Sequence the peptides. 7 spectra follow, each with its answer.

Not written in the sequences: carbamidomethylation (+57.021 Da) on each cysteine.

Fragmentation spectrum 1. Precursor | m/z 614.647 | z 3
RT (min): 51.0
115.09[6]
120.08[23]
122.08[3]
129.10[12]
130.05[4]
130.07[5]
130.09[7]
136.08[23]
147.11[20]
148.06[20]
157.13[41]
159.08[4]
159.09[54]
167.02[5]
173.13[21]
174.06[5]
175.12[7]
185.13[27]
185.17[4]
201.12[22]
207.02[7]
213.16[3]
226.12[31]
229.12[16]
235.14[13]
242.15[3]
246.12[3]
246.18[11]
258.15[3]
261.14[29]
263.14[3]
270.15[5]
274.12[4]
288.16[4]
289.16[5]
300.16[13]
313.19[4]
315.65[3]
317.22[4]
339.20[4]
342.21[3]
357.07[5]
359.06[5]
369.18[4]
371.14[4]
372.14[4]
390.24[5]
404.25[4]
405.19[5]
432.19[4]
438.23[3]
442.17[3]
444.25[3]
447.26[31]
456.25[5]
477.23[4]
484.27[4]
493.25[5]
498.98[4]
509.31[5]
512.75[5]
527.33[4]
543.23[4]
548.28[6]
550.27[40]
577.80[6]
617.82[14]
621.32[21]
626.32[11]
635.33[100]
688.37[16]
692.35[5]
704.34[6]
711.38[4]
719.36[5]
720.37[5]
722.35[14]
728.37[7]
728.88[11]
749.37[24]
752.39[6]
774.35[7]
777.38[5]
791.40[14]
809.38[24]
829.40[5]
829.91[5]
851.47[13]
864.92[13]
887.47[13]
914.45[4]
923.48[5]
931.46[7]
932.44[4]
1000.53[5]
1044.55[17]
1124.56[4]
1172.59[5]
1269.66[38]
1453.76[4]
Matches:
#1 IADSWPQLQDHFSAVK (confidence 99%)
Modifications: none
Elemental formula: C84H124N22O25
Monoisotopic mass: 1840.9108 Da
Species: Homo sapiens
Matched peaks: [(635.33, "y11++"), (159.09, "imm(W)"), (157.13, "a2"), (1269.66, "y11"), (226.12, "int. PQ"), (185.13, "b2"), (120.08, "imm(F)"), (147.11, "y1"), (1044.55, "y9"), (688.37, "y6"), (864.92, "y15++"), (300.16, "b3"), (129.10, "y1-H2O"), (246.18, "y2"), (728.88, "y12++ 13C"), (626.32, "y11-H2O++"), (130.09, "y1-NH3"), (728.37, "y12++"), (931.46, "y8"), (577.80, "y10-H2O++"), (829.40, "y14++"), (404.25, "y4"), (369.18, "b4-H2O"), (339.20, "int. PQL"), (274.12, "int. SW"), (317.22, "y3"), (246.12, "int. SW-CO"), (242.15, "int. QL"), (258.15, "int. SAV")]

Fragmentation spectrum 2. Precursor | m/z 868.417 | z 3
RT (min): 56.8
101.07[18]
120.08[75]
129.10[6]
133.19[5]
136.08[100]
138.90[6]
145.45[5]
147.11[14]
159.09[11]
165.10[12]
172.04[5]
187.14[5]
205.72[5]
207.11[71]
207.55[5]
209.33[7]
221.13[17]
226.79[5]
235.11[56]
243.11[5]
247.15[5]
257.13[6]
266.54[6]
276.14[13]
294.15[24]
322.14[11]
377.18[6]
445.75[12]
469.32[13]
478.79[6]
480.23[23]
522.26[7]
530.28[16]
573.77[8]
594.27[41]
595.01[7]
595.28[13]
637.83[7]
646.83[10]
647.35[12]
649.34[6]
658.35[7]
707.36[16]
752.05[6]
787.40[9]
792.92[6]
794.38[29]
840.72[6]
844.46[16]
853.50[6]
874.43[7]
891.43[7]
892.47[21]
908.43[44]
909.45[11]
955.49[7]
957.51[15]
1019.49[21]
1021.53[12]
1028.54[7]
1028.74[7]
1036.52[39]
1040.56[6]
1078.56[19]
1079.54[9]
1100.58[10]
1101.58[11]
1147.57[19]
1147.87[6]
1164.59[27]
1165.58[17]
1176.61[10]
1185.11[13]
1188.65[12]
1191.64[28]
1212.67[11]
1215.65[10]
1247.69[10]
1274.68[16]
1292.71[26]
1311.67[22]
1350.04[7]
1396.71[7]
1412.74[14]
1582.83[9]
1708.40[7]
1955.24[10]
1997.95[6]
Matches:
#1 YASDLDKVEGLTFQQNSLNWM(+15.99)K (confidence 90%)
Modifications: oxidation on M21
Elemental formula: C115H175N29O38S
Monoisotopic mass: 2602.2374 Da
Species: Homo sapiens
Matched peaks: [(136.08, "imm(Y)"), (120.08, "imm(F)"), (207.11, "a2"), (235.11, "b2"), (908.43, "y7"), (594.27, "y4"), (794.38, "y6"), (294.15, "y2"), (480.23, "y3"), (101.07, "imm(Q)"), (707.36, "y5"), (147.11, "y1"), (276.14, "y2-H2O"), (322.14, "b3"), (159.09, "imm(W)"), (646.83, "b12++"), (573.77, "y9-H2O++"), (874.43, "b8-H2O"), (377.18, "int. TFQ"), (257.13, "int. QQ"), (129.10, "y1-H2O"), (243.11, "int. QN")]

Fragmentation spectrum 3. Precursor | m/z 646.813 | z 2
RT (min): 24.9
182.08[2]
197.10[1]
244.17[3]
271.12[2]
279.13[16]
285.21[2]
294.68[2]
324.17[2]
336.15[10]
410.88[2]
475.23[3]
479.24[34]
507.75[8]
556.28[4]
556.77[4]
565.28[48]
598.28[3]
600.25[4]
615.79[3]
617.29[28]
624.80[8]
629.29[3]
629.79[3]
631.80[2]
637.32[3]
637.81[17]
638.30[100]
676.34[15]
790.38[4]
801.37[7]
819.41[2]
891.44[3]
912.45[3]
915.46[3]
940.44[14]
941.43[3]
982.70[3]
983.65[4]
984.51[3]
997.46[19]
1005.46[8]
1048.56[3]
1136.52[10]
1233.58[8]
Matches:
#1 RMNTNPSRGPY (confidence 99%)
Modifications: none
Elemental formula: C53H85N19O17S
Monoisotopic mass: 1291.6092 Da
Species: Homo sapiens
Matched peaks: [(638.30, "prec-NH3++"), (479.24, "b8++"), (617.29, "b5"), (997.46, "b9-NH3"), (637.81, "prec-H2O++"), (279.13, "y2"), (676.34, "y6"), (940.44, "b8-NH3"), (336.15, "y3"), (1136.52, "y10"), (507.75, "b9++"), (1005.46, "y9"), (801.37, "b7"), (790.38, "y7"), (556.28, "b10++"), (600.25, "b5-NH3"), (891.44, "y8"), (475.23, "y4-NH3"), (271.12, "b2-NH3"), (182.08, "y1")]

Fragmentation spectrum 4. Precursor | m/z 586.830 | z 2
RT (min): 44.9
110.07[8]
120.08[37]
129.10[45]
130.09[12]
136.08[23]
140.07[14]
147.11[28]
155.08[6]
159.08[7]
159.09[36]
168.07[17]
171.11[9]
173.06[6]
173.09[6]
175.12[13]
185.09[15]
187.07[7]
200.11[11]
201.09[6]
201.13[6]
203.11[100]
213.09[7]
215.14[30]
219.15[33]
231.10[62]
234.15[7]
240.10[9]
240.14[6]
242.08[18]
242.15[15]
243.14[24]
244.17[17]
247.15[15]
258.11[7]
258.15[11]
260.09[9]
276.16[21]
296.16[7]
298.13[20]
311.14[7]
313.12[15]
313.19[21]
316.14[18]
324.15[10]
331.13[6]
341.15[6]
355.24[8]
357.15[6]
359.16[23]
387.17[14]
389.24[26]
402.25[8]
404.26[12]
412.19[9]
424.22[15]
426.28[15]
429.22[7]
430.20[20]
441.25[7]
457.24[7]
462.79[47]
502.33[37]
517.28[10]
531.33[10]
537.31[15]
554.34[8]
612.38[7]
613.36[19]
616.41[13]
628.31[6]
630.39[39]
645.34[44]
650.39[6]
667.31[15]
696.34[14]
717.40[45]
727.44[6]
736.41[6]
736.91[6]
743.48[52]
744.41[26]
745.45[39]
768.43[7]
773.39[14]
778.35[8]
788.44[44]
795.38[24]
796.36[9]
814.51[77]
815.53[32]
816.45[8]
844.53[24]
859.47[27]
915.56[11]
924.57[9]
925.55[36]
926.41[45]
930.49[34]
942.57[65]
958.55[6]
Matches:
#1 TEQAIQLLEK (confidence 99%)
Modifications: none
Elemental formula: C51H89N13O18
Monoisotopic mass: 1171.6449 Da
Species: Homo sapiens
Matched peaks: [(203.11, "a2"), (814.51, "y7"), (942.57, "y8"), (231.10, "b2"), (743.48, "y6"), (462.79, "y8-H2O++"), (129.10, "y1-H2O"), (630.39, "y5"), (502.33, "y4"), (925.55, "y8-NH3"), (147.11, "y1"), (389.24, "y3"), (359.16, "b3"), (276.16, "y2"), (313.19, "int. QAI"), (430.20, "b4"), (613.36, "y5-NH3"), (426.28, "int. AIQL"), (130.09, "y1-NH3"), (258.15, "y2-H2O"), (924.57, "y8-H2O"), (412.19, "b4-H2O"), (355.24, "int. IQL"), (612.38, "y5-H2O"), (213.09, "b2-H2O"), (441.25, "int. QAIQ"), (341.15, "b3-H2O")]

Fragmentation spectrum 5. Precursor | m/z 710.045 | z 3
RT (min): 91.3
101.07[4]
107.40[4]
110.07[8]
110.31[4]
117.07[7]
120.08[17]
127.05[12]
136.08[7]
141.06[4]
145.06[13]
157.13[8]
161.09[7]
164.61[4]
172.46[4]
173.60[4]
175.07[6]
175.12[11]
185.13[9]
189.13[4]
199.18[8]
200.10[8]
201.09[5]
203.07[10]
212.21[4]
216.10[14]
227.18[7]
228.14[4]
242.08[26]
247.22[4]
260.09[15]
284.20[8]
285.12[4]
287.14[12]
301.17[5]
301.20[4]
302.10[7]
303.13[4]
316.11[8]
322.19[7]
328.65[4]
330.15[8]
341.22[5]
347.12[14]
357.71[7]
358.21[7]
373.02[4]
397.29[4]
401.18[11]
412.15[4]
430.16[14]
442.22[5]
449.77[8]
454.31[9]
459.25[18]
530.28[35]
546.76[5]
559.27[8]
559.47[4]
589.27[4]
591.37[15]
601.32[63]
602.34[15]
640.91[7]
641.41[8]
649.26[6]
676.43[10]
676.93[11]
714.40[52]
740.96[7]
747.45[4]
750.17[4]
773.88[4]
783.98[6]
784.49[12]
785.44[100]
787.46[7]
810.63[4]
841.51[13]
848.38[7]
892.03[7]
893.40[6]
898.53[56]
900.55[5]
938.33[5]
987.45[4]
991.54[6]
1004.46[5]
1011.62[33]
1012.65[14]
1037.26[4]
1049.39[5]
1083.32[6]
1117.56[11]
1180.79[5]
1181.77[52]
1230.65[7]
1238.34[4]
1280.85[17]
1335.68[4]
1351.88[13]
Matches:
#1 GSDSTNSQAVGLLLALAAHFR (confidence 99%)
Modifications: none
Elemental formula: C92H150N28O30
Monoisotopic mass: 2127.1073 Da
Species: Homo sapiens
Matched peaks: [(785.44, "y7"), (601.32, "y5"), (898.53, "y8"), (714.40, "y6"), (530.28, "y4"), (1011.62, "y9"), (242.08, "b3-H2O"), (459.25, "y3"), (120.08, "imm(F)"), (260.09, "b3"), (591.37, "y11++"), (216.10, "int. TN"), (430.16, "b5-H2O"), (347.12, "b4"), (145.06, "b2"), (127.05, "b2-H2O"), (287.14, "int. SQA"), (401.18, "int. NSQA"), (175.12, "y1"), (203.07, "int. SD"), (185.13, "int. LA"), (641.41, "y12++ 13C"), (449.77, "y8++"), (157.13, "int. LA-CO"), (110.07, "imm(H)"), (284.20, "int. GLL"), (199.18, "int. LL-CO"), (200.10, "int. QA"), (117.07, "a2"), (322.19, "y2"), (227.18, "int. LL"), (640.91, "y12++"), (357.71, "y6++"), (649.26, "b7"), (175.07, "int. SD-CO"), (783.98, "y15++"), (442.22, "y3-NH3"), (301.17, "y5++"), (341.22, "int. AVGL"), (303.13, "int. STN"), (228.14, "int. AVG"), (285.12, "int. STN-H2O"), (101.07, "imm(Q)")]

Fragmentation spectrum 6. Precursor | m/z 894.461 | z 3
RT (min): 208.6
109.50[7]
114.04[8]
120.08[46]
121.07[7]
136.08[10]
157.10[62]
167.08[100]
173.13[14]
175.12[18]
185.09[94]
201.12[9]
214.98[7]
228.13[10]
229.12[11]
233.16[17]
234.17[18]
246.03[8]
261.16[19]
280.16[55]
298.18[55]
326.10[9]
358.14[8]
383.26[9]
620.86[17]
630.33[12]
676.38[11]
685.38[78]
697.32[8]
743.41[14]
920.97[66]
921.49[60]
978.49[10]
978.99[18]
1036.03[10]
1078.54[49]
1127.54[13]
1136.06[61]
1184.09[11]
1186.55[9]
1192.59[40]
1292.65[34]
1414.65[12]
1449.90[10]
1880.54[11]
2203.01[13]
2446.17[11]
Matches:
#1 PSILDSLDLNEDEREVLINNINR (confidence 99%)
Modifications: none
Elemental formula: C113H189N33O42
Monoisotopic mass: 2680.3668 Da
Species: Homo sapiens
Matched peaks: [(167.08, "b2-H2O"), (185.09, "b2"), (685.38, "y11++"), (920.97, "y15++"), (157.10, "a2"), (1136.06, "y19++"), (280.16, "b3-H2O"), (298.18, "b3"), (1078.54, "y18++"), (1192.59, "y20++"), (1292.65, "y22++"), (175.12, "y1"), (978.99, "y16++ 13C"), (620.86, "y10++"), (743.41, "y6"), (173.13, "int. SI-CO"), (1127.54, "y19-NH3++"), (630.33, "y5"), (1184.09, "y20-NH3++"), (229.12, "int. LD"), (676.38, "y11-H2O++"), (978.49, "y16++"), (228.13, "int. LN"), (201.12, "int. SI")]

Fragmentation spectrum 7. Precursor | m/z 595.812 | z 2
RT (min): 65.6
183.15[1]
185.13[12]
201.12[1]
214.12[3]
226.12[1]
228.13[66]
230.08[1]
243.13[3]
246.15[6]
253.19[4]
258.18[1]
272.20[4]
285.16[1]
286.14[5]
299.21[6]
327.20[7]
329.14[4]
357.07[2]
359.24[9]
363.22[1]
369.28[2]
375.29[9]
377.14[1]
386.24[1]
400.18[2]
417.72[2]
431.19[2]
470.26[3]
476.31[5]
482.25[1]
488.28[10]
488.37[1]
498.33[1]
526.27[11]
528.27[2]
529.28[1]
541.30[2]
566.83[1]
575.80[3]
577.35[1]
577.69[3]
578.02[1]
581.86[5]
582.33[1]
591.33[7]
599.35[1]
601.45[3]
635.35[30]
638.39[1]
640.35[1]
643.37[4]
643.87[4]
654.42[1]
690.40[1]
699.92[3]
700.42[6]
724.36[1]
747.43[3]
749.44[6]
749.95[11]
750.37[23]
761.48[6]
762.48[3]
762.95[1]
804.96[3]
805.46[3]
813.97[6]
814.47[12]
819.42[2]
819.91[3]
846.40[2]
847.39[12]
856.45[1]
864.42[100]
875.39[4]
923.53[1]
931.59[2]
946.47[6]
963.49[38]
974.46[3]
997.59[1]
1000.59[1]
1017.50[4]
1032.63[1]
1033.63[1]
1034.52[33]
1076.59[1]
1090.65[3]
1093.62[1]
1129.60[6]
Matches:
#1 (+43.01)-LAVNDFELAR (confidence 99%)
Modifications: carbamylation on the N-terminus
Elemental formula: C52H83N15O17
Monoisotopic mass: 1189.6091 Da
Species: Homo sapiens
Matched peaks: [(864.42, "y7"), (228.13, "b2"), (963.49, "y8"), (1034.52, "y9"), (635.35, "y5"), (185.13, "int. LA"), (847.39, "y7-NH3"), (488.28, "y4"), (359.24, "y3"), (327.20, "b3"), (246.15, "y2"), (299.21, "a3"), (946.47, "y8-NH3"), (1017.50, "y9-NH3"), (329.14, "int. VND"), (214.12, "int. VN"), (243.13, "int. EL"), (400.18, "int. AVND"), (846.40, "y7-H2O"), (377.14, "int. NDF"), (230.08, "int. ND"), (285.16, "int. AVN"), (482.25, "y8++")]

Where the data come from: Derived from Homo sapiens. Spectra were acquired by HCD fragmentation.